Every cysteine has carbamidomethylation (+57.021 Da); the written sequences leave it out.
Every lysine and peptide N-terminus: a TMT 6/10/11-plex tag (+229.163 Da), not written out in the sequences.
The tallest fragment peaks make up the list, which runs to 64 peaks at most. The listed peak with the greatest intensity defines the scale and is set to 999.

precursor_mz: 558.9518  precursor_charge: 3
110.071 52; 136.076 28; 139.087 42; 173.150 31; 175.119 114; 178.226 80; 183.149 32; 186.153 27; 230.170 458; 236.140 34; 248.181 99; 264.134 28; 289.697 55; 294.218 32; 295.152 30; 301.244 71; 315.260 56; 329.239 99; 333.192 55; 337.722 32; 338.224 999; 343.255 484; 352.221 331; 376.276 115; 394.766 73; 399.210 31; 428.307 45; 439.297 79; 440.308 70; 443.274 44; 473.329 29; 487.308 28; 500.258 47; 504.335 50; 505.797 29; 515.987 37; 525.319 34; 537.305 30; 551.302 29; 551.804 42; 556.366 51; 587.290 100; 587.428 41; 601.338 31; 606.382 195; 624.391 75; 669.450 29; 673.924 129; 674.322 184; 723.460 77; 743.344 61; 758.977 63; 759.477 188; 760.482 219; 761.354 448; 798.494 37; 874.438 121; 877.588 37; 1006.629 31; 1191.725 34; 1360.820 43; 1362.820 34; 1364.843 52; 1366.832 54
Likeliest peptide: LPPS(ph)PLSSSTSHR
Certainty: near certain
Modifications: phosphorylation on S4
Formula: C66[13C]4H117N19[15N]O25P
Bond coverage: 9 of 12
Protein match: Zinc finger CCCH-type antiviral protein 1 (Zc3hav1, Q3UPF5)
Protein positions: 535-547
Organism: Mus musculus
Fragment assignments:
110.071 52 (H immonium); 136.076 28 (?); 139.087 42 (?); 173.150 31 (?); 175.119 114 (y1); 178.226 80 (?); 183.149 32 (?); 186.153 27 (?); 230.170 458 (cleaved tag); 236.140 34 (?); 248.181 99 (?); 264.134 28 (?); 289.697 55 (?); 294.218 32 (?); 295.152 30 (y2-NH3); 301.244 71 (?); 315.260 56 (a1); 329.239 99 (?); 333.192 55 (?); 337.722 32 (?); 338.224 999 (?); 343.255 484 (b1); 352.221 331 (?); 376.276 115 (?); 394.766 73 (?); 399.210 31 (y3); 428.307 45 (?); 439.297 79 (?); 440.308 70 (b2); 443.274 44 (?); 473.329 29 (?); 487.308 28 (?); 500.258 47 (y4); 504.335 50 (?); 505.797 29 (?); 515.987 37 (?); 525.319 34 (?); 537.305 30 (?); 551.302 29 (?); 551.804 42 (?); 556.366 51 (?); 587.290 100 (y5); 587.428 41 (?); 601.338 31 (?); 606.382 195 (b4-H3PO4); 624.391 75 (?); 669.450 29 (?); 673.924 129 (?); 674.322 184 (y6); 723.460 77 (?); 743.344 61 (y7-H2O); 758.977 63 (?); 759.477 188 (?); 760.482 219 (?); 761.354 448 (y7); 798.494 37 (?); 874.438 121 (y8); 877.588 37 (?); 1006.629 31 (?); 1191.725 34 (?); 1360.820 43 (?); 1362.820 34 (?); 1364.843 52 (?); 1366.832 54 (?)

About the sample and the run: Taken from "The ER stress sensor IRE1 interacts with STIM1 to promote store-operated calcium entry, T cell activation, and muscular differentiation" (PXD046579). The sample comes from Mus musculus. Recorded for this sample: strain: mouse embryonic fibroblasts; material: cells; medium: 25 mM glucose medium; extract: Fe-NTA phosphopeptide enrichment; mixed genotypes: IRE1 knockout and IRE1 knockout with IRE1-HA re-expression. The proteins had been digested by trypsin. Spectra were recorded on Orbitrap Fusion Lumos using HCD fragmentation.